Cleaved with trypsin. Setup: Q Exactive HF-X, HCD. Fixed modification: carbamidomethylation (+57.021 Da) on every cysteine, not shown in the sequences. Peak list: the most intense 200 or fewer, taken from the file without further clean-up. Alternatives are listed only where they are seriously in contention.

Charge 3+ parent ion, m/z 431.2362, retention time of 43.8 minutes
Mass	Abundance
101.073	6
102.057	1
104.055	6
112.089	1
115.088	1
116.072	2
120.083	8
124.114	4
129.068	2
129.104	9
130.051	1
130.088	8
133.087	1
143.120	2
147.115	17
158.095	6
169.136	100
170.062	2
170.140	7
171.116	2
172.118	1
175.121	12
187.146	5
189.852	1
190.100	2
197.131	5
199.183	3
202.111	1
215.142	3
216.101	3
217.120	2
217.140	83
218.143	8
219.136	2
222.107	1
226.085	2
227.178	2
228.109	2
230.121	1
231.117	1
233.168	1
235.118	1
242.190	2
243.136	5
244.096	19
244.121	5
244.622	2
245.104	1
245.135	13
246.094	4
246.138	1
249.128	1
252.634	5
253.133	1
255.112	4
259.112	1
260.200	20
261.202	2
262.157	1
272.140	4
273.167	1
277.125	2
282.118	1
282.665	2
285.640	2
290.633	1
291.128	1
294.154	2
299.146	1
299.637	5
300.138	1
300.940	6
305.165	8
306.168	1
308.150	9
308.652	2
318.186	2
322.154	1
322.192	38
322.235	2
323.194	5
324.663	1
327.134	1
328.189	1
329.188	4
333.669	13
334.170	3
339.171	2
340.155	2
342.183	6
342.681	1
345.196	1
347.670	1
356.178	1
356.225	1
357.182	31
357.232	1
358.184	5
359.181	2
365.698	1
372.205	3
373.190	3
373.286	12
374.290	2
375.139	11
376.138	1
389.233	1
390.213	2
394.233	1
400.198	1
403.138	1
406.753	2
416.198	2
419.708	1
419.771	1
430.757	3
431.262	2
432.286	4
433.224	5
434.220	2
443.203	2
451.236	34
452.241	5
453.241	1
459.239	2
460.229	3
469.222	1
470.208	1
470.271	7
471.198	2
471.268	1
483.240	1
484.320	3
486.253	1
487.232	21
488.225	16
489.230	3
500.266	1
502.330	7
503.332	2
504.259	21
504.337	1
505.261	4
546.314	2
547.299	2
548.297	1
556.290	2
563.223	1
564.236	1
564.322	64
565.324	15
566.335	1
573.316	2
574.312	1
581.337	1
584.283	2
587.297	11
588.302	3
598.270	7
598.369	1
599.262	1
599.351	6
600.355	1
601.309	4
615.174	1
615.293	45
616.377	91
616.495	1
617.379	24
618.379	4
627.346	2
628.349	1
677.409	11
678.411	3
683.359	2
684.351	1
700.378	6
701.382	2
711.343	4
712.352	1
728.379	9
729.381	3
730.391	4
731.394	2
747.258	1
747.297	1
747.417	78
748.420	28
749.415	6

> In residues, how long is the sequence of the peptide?
10 residues.

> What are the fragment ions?
mz,ion
175.12,y1
322.19,y2
451.24,y3
564.32,y4
282.67,y4^2
677.41,y5
272.14,b2
373.19,b3
487.23,b4
244.12,b4^2
615.29,b5
308.15,b5^2
728.38,b6
158.10,y1-NH3
305.17,y2-NH3
433.22,y3-H2O
546.31,y4-H2O
547.30,y4-NH3
394.23,y6-H2O^2
255.11,b2-NH3
469.22,b4-H2O
470.21,b4-NH3
235.12,b4-H2O^2
598.27,b5-NH3
299.15,b5-H2O^2
299.64,b5-NH3^2
356.18,b6-NH3^2
345.20,a3
459.24,a4
587.30,a5
700.38,a6
356.23,internal-LLE
372.21,internal-RTN
500.27,internal-RTNQ
101.07,immonium Q
102.06,immonium E
112.09,immonium R-NH3
120.08,immonium F
244.62,b4^2 iso1
300.14,b5-NH3^2 iso1
306.17,y2-NH3 iso1
308.65,b5^2 iso1
323.19,y2 iso1
452.24,y3 iso1
453.24,y3 iso2
565.32,y4 iso1
588.30,a5 iso1
678.41,y5 iso1
701.38,a6 iso1
729.38,b6 iso1

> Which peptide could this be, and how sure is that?
1. DRTNQLLEFR, probability 99%

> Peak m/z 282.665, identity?
Peak at m/z 282.665, assigned y4^2: the last 4 residues (LEFR), charge 2+.

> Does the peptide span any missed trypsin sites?
Number missed: 1, directly after R2.

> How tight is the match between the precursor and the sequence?
The calculated m/z comes out at 431.2300, for an error of +14.5 ppm.

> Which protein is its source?
Adhesin domain-containing protein (CKN69_00425, A0A7Z8G5Q1, Carnobacterium divergens), residues 488 to 497; the same sequence is also encoded elsewhere (other genes: 1).